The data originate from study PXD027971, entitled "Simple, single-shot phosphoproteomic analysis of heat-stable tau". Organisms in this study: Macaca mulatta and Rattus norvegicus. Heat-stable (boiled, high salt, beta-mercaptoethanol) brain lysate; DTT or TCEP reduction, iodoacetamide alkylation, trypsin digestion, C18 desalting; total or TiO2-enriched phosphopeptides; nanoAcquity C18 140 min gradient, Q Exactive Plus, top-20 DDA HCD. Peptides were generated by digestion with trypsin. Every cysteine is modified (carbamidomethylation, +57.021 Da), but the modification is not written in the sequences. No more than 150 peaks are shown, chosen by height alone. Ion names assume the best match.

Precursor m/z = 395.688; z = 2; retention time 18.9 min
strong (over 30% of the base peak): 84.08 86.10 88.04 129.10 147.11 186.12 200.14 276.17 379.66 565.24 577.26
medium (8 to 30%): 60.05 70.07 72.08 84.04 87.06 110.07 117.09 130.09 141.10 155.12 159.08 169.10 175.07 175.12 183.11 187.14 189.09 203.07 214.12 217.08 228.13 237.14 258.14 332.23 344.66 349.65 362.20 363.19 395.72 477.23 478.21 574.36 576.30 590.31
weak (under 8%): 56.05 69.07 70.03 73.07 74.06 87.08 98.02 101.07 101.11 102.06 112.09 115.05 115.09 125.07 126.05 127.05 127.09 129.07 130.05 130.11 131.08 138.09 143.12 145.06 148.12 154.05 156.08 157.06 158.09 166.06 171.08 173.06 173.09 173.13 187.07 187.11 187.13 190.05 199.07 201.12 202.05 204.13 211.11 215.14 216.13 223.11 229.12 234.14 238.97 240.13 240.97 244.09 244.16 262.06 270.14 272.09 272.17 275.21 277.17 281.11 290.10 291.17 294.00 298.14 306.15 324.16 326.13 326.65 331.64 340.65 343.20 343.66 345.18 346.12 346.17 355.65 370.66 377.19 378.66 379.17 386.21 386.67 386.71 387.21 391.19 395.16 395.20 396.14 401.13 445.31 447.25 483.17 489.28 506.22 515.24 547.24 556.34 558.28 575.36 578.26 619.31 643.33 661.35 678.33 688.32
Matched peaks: 175.12 is y1, 276.17 is y2, 391.19 is y3, 506.22 is y4, 577.26 is y5, 214.12 is b2, 158.09 is y1-17, 87.06 is a1, 186.12 is a2, 72.08 is imm. V, 74.06 is imm. T, 88.04 is imm. D, 112.09 is imm. R-17, 187.13 is a2 M+1, 277.17 is y2 M+1, 578.26 is y5 M+1
Best candidate: NVADDTR - fairly confident, 95%
Modified residues: none; Theoretical neutral mass: 789.3617 Da; Backbone bonds with an ion: 5 of 6; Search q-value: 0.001; Measured neutral mass: 789.361 Da; Stretches of unproven order: N1-V2